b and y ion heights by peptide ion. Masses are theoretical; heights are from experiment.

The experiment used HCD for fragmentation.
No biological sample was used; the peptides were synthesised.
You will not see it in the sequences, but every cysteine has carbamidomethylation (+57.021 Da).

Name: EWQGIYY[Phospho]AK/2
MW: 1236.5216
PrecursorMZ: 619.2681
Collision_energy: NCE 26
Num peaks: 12
147.1128 16 y1
218.1499 11 y2
316.1292 12 b2
444.1878 2 b3
461.1796 25 y3
461.7072 9 y7^2
501.2092 3 b4
554.7468 2 y8^2
624.2429 87 y4
737.3270 15 y5
794.3484 100 y6
922.4070 6 y7

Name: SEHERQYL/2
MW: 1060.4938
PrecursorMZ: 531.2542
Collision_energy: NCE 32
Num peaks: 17
132.1019 7 y1
217.0819 9 b2
295.1652 7 y2
320.1459 4 b5^2
354.1408 12 b3
384.1752 33 b6^2
423.2238 100 y3
465.7068 20 b7^2
483.1834 4 b4
487.7382 3 y7^2
579.3250 17 y4
639.2845 10 b5
708.3675 45 y5
767.3431 16 b6
845.4265 44 y6
930.4064 7 b7
974.4690 2 y7

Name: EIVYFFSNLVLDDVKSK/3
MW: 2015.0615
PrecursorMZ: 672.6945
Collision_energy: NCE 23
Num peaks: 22
234.1448 3 y2
243.1339 29 b2
342.2024 10 b3
362.2398 2 y3
402.7267 2 y7^2
452.2609 1 y8^2
461.3082 3 y4
505.2657 2 b4
565.8244 3 y10^2
576.3351 3 y5
609.3405 15 y11^2
682.8746 62 y12^2
691.3621 6 y6
756.4089 100 y13^2
804.4462 13 y7
837.9405 98 y14^2
887.4747 60 y15^2
903.5146 7 y8
1016.5986 1 y9
1130.6416 1 y10
1217.6736 2 y11
1364.7421 1 y12

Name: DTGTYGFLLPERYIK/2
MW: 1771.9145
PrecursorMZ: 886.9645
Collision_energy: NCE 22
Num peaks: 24
147.1128 14 y1
217.0819 2 b2
260.1969 3 y2
375.1510 3 b4
538.2144 4 b5
579.3613 15 y4
618.3610 3 y10^2
675.8381 6 b12^2
699.8926 8 y11^2
742.3043 8 b7
750.4165 3 y12^2
757.3698 14 b13^2
778.9272 15 y13^2
805.4567 74 y6
813.9117 15 b14^2
829.4510 100 y14^2
855.3883 21 b8
918.5407 28 y7
968.4724 27 b9
1031.6248 23 y8
1178.6932 4 y9
1194.5677 4 b11
1235.7147 16 y10
1626.8163 9 b14

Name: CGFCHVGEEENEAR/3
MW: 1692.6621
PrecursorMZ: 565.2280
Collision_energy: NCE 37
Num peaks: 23
175.1190 27 y1
218.0594 19 b2
245.1244 1 y4^2
246.1561 40 y2
331.6123 12 b5^2
365.1278 20 b3
375.1987 13 y3
409.6573 2 b7^2
489.2416 36 y4
525.1584 4 b4
585.2627 10 y10^2
618.2842 28 y5
662.2173 17 b5
665.2780 5 y11^2
738.8123 2 y12^2
747.3268 25 y6
767.3230 5 y13^2
876.3694 10 y7
933.3908 100 y8
947.3499 2 b8
1032.4592 32 y9
1076.3925 1 b9
1169.5182 9 y10

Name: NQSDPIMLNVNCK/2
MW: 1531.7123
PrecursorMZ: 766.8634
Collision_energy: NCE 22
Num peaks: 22
147.1128 3 y1
243.1088 62 b2
307.1435 6 y2
330.1408 10 b3
421.1864 18 y3
445.1678 56 b4
520.2548 9 y4
542.2205 3 b5
544.7832 10 y9^2
634.2977 34 y5
645.8127 1 y11^2
655.3046 16 b6
709.8420 6 y12^2
747.3818 23 y6
786.3451 12 b7
878.4222 31 y7
899.4291 16 b8
991.5063 5 y8
1088.5591 100 y9
1112.5405 9 b10
1203.5861 22 y10
1290.6180 55 y11

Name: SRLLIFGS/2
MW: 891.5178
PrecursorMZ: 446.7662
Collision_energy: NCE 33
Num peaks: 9
106.0499 34 y1
163.0713 33 y2
244.1404 5 b2
310.1397 9 y3
357.2245 4 b3
470.3085 48 b4
583.3926 100 b5
730.4610 46 b6
787.4825 19 b7

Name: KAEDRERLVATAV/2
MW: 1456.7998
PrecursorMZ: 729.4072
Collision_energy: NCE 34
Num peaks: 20
118.0863 15 y1
189.1234 16 y2
200.1394 5 b2
290.1711 6 y3
329.1819 5 b3
361.2082 4 y4
443.2305 16 b7^2
444.2089 12 b4
499.7725 10 b8^2
507.8064 100 y9^2
549.3067 17 b9^2
565.3198 80 y10^2
584.8253 16 b10^2
600.3100 12 b5
629.8411 6 y11^2
635.3491 20 b11^2
665.3597 16 y12^2
670.8677 32 b12^2
858.5043 11 y8
1014.6055 10 y9

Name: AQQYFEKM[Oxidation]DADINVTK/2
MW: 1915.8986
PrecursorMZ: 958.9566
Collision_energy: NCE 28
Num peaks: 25
147.1128 27 y1
200.1030 53 b2
248.1605 100 y2
328.1616 67 b3
347.2289 33 y3
461.2718 60 y4
491.2249 33 b4
574.3559 67 y5
638.2933 20 b5
672.2823 47 b11^2
689.3828 27 y6
760.4199 40 y7
767.3359 27 b6
785.8458 40 b13^2
795.3795 27 y13^2
835.3799 27 b14^2
859.4087 40 y14^2
875.4469 27 y8
1022.4823 33 y9
1150.5773 27 y10
1157.4932 20 b9
1279.6199 40 y11
1343.5573 33 b11
1426.6882 27 y12
1456.6414 13 b12

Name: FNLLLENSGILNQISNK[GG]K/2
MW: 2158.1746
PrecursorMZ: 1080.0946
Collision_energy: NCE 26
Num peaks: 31
147.1128 7 y1
262.1186 49 b2
375.2027 100 b3
389.2507 21 y2
488.2867 64 b4
503.2936 22 y3
590.3256 99 y4
601.3708 38 b5
703.4097 28 y5
730.4134 25 b6
779.9128 9 y13^2
831.4683 25 y6
836.4548 18 y14^2
844.4564 15 b7
892.9969 30 y15^2
931.4883 25 b8
945.5112 70 y7
949.5389 28 y16^2
988.5098 13 b9
1006.5604 14 y17^2
1007.0418 8 b17^2
1058.5953 82 y8
1101.5939 27 b10
1171.6793 19 y9
1214.6780 16 b11
1228.7008 57 y10
1315.7328 54 y11
1429.7758 63 y12
1558.8184 69 y13
1569.8635 10 b14
1671.9025 27 y14

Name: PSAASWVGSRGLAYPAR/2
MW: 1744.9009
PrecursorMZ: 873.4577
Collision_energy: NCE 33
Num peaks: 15
175.1190 100 y1
185.0921 10 b2
256.1292 27 b3
327.1663 14 b4
343.2088 42 y3
414.1983 11 b5
506.2722 10 y4
577.3093 13 y5
600.2776 15 b6
745.8968 12 y14^2
747.4148 33 y7
999.5007 10 b10
1240.6433 13 b13
1403.7067 55 b14
1571.7965 36 b16

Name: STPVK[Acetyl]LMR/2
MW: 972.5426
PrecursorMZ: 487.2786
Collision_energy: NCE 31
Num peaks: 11
175.1190 6 y1
189.0870 12 b2
295.1782 1 y4^2
306.1594 4 y2
344.7124 3 y5^2
393.2387 100 y6^2
419.2435 10 y3
443.7626 1 y7^2
589.3490 36 y4
688.4174 22 y5
785.4702 57 y6

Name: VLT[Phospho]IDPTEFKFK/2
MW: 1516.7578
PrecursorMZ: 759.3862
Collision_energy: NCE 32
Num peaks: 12
147.1128 11 y1
213.1598 22 b2
294.1812 21 y2
394.1738 17 b3
422.2762 9 y3
448.7475 21 y7^2
569.3446 16 y4
622.2848 12 b5
799.4349 9 y6
896.4876 100 y7
1011.5146 71 y8
1124.5986 16 y9